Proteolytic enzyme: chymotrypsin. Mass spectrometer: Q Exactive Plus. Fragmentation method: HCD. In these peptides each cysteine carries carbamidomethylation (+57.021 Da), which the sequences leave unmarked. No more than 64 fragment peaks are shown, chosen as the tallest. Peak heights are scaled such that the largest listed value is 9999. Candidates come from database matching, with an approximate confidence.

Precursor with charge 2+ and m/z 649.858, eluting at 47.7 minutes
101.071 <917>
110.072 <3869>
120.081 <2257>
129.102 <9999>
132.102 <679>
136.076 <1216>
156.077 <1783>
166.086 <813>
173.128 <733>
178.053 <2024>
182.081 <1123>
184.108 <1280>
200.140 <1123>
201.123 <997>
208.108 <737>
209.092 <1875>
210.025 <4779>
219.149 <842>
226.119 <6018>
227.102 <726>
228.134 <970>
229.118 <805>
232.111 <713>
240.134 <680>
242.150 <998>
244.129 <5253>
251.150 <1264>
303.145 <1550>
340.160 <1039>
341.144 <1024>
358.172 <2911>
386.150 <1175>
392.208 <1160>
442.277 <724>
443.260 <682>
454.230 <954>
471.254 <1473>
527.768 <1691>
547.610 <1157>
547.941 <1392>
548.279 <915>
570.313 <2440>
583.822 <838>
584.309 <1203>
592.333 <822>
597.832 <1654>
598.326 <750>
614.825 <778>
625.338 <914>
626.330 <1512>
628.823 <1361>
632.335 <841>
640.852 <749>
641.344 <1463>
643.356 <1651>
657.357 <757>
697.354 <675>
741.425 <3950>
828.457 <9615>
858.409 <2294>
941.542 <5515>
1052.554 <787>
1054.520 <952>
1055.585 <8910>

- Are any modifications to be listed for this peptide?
  Nope.

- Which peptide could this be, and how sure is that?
  DKNISPRENIL - confident, 99%

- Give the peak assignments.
  132.102  y1
173.128  int IS-CO
200.140  int NI-CO
201.123  int IS
226.119  b2-H2O
227.102  b2-NH3
228.134  int NI
244.129  b2
340.160  b3-H2O
341.144  b3-NH3
358.172  b3
443.260  a4
454.230  b4-NH3
471.254  b4
527.768  b9 2+
584.309  b10 2+
640.852  precursor-H2O 2+
641.344  precursor-NH3 2+
741.425  y6
828.457  y7
941.542  y8
1054.520  b9
1055.585  y9

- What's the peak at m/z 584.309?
  Assignment for m/z 584.309: b10 2+, i.e. the first 10 residues (DKNISPRENI), charge 2+.

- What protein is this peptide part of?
  Stearoyl-CoA desaturase (SCD, O00767), residues 277 to 287.

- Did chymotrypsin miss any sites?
  None present.

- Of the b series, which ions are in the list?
  b2, b3, b4, b9 and b10.